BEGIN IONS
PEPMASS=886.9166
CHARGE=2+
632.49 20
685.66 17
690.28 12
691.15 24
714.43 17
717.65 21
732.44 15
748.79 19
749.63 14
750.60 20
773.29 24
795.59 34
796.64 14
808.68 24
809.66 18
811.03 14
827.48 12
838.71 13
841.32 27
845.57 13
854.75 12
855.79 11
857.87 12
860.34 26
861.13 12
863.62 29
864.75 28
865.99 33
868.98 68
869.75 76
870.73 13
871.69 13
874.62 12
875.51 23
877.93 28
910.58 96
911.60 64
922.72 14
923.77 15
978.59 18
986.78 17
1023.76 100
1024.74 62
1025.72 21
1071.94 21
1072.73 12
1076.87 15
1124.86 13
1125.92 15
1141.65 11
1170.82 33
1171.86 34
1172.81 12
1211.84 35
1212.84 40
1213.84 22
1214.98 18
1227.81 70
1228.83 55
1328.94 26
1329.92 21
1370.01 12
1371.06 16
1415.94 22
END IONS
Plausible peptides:
1. LDESTGFIDYDQLEK, near certain, 99%
Theoretical neutral mass: 1771.8152 Da
Precursor mass error: +1.9 ppm
Explained intensity: 45%
Order not fixed by the main ion series: L1-D2, D11-K15
Marked peaks:
m/z 632.49: y5
m/z 732.44: b7-H2O
m/z 750.60: b7
m/z 773.29: y13 2+
m/z 795.59: y6
m/z 796.64: y6 M+1
m/z 845.57: b8-H2O
m/z 863.62: b8
m/z 910.58: y7
m/z 911.60: y7 M+1
m/z 978.59: b9
m/z 1023.76: y8
m/z 1024.74: y8 M+1
m/z 1141.65: b10
m/z 1170.82: y9
m/z 1227.81: y10
m/z 1228.83: y10 M+1
m/z 1328.94: y11
m/z 1329.92: y11 M+1
m/z 1415.94: y12

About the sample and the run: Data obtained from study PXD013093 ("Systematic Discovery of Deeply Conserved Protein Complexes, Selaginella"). The sample was taken from Selaginella moellendorffii. Co-fractionation mass spectrometry of a native protein extract from the spike moss Selaginella moellendorffii to discover conserved protein complexes. One extract from green tissue was separated by size exclusion chromatography and by a triple-column ion exchange series, and each fraction was analysed by LC-MS/MS. The sample: run type: fraction series; material: green tissue; extract: native protein extract, size exclusion chromatography; fraction: SEC fraction 05. Protein cleavage by trypsin. Mass spectrometer: Orbitrap Fusion Lumos. MS2 resolution: low (0.5 m/z tolerance).